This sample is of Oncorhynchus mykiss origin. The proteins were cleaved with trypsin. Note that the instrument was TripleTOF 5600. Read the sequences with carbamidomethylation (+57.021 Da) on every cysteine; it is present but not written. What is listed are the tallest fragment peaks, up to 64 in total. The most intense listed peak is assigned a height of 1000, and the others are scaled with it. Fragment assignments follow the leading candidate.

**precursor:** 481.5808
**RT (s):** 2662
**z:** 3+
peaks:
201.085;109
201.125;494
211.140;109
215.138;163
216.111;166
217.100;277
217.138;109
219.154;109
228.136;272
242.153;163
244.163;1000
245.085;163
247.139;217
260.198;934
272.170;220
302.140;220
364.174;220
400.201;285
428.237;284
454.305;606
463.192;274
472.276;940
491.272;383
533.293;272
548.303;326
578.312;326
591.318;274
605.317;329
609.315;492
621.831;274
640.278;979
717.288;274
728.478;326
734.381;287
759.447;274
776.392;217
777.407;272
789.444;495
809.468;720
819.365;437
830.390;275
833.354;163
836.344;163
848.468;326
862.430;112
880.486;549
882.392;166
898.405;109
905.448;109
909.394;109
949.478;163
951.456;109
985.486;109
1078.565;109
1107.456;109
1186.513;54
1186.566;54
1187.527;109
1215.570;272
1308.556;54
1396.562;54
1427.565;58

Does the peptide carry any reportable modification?
No, none to report.

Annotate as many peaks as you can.
| m/z | ion |
|---|---|
| 201.085 | b2 |
| 260.198 | y2 |
| 472.276 | y4 |
| 491.272 | y9++ |
| 548.303 | y10++ |
| 591.318 | y5-H2O |
| 621.831 | y11++ |
| 809.468 | y7 |
| 880.486 | y8 |
| 1078.565 | y10-NH3 |

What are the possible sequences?
EAFNTASLHPDIK [firm]

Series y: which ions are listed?
y2, y4, y7, y8, y9, y10 and y11.

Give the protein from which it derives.
Fe2OG dioxygenase domain-containing protein (si:dkey-10o6.2, A0A8C7RMN9), residues 104 to 116; the same sequence is also encoded elsewhere (other genes: 1).

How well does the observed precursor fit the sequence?
The mass error is +0.3 ppm, as the calculated m/z is 481.5807.